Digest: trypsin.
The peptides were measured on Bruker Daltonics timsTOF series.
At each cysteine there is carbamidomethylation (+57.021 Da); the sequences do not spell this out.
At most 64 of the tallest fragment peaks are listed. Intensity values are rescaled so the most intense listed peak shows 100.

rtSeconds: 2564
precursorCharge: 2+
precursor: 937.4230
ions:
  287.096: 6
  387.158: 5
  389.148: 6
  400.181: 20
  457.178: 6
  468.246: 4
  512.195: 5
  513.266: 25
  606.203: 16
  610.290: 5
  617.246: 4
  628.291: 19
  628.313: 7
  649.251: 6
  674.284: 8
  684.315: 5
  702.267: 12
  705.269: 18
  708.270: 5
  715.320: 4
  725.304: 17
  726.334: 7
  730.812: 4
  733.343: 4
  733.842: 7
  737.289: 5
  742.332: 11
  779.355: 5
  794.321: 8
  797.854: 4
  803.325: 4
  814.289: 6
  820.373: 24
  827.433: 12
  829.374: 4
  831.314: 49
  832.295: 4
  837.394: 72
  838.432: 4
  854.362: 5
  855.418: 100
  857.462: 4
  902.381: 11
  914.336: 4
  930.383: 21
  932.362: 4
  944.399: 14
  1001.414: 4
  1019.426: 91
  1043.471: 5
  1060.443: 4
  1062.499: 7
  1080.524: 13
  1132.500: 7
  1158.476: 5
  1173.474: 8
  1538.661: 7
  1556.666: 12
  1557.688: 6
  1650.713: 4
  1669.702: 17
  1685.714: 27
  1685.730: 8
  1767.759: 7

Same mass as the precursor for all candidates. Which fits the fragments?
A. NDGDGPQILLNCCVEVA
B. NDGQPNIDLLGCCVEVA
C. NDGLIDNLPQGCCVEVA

C
Matched b and y fragment ions: 4 for A, 7 for B and 13 for C.

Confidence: very strong, 99%
What each peak is: b3 (287.096), internal CVE (389.148), b4 (400.181), b5 (513.266), b6-H2O (610.290), b6 (628.291), internal PQGCCV (702.267), b7-NH3 (725.304), y6 (737.289), b7 (742.332), y7 (794.321), b8-H2O (837.394), b8 (855.418), y9-H2O (1001.414), y9 (1019.426), b10 (1080.524), y10 (1132.500), b14-H2O (1538.661), b14 (1556.666), b15 (1685.730), b16-NH3 (1767.759)